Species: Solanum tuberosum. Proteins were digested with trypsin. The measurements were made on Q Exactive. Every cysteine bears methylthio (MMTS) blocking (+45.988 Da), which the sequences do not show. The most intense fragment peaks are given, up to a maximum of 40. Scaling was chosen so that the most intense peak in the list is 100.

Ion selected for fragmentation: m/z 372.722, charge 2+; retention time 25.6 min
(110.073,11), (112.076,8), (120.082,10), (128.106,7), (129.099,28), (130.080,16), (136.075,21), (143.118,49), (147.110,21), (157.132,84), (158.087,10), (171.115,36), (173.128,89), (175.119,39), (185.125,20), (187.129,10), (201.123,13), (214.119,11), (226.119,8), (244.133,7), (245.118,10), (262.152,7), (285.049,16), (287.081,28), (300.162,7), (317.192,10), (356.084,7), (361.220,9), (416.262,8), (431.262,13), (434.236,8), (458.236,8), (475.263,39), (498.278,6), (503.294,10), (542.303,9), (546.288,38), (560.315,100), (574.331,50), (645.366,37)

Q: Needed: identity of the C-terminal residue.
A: Residue: arginine (R).

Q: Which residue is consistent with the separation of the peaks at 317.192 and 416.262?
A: The match is valine (V): gap 99.070, residue mass 99.068.

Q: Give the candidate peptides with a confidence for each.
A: ALGSVAAR - 0.99

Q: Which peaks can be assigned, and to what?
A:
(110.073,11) [?], (112.076,8) [?], (120.082,10) [?], (128.106,7) [?], (129.099,28) [?], (130.080,16) [?], (136.075,21) [?], (143.118,49) [?], (147.110,21) [?], (157.132,84) [a2+], (158.087,10) [?], (171.115,36) [?], (173.128,89) [?], (175.119,39) [y1+], (185.125,20) [b2+], (187.129,10) [?], (201.123,13) [?], (214.119,11) [?], (226.119,8) [?], (244.133,7) [?], (245.118,10) [?], (262.152,7) [?], (285.049,16) [?], (287.081,28) [?], (300.162,7) [y3-NH3+], (317.192,10) [y3+], (356.084,7) [?], (361.220,9) [?], (416.262,8) [y4+], (431.262,13) [?], (434.236,8) [?], (458.236,8) [?], (475.263,39) [?], (498.278,6) [?], (503.294,10) [y5+], (542.303,9) [y6-H2O+], (546.288,38) [?], (560.315,100) [y6+], (574.331,50) [?], (645.366,37) [?]

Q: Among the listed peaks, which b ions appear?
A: b2.